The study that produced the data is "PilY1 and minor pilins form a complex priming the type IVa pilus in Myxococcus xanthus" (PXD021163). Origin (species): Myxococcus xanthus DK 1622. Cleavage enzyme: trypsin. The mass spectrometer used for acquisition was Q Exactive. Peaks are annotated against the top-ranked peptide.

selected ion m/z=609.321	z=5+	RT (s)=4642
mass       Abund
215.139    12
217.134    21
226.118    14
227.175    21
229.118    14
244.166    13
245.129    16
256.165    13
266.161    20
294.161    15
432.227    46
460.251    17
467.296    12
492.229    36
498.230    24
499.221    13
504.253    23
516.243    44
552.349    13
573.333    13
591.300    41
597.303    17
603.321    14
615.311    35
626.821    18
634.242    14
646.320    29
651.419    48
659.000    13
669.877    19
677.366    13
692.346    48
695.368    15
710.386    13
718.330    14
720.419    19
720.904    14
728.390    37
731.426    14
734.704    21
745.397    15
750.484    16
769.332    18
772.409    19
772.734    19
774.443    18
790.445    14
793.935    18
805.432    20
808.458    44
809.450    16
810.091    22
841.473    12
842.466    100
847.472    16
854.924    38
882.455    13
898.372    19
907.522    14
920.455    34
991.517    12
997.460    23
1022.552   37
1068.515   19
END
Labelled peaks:
y2 +PK	244.166
y4 +MG	432.227
y6 +VD	646.320
y7 +V	745.397
y8 +H	882.455
y9 +D	997.460
y10 +A	1068.515
y11^2 +I	591.300
y12^2 +A	626.821
y16^2	854.924
y20^3	734.704
y21^3 +I	772.409
y22^3 +L	810.091
b5	516.243
b6 +V	615.311
b7 +L	728.390
b8 +I	841.473
b2-H2O	226.118
b5-H2O	498.230
b5-NH3	499.221
b6-H2O	597.303
b7-H2O	710.386
internal AIA	256.165
Suggested sequence: DKGNTVLIVEHKPDMIAIADHVVDMGPK
Match confidence: near certain
Molecular formula: C133H220N36O41S2
Monoisotopic mass: 3041.5678 Da
Intensity explained: 38%
Cleavages seen: 14 of 27
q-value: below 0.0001
Species: Myxococcus xanthus
Residues whose order the peaks leave open: D1-T5, V9-K12, P13-I16, V23-D24, M25-G26, P27-K28
Another precursor seems to contribute: VPTPNVSLVDLTVNTEK, charge 3, m/z 609.34; its peaks: b7 695.368, b8 808.458, b9 907.522, b10 1022.552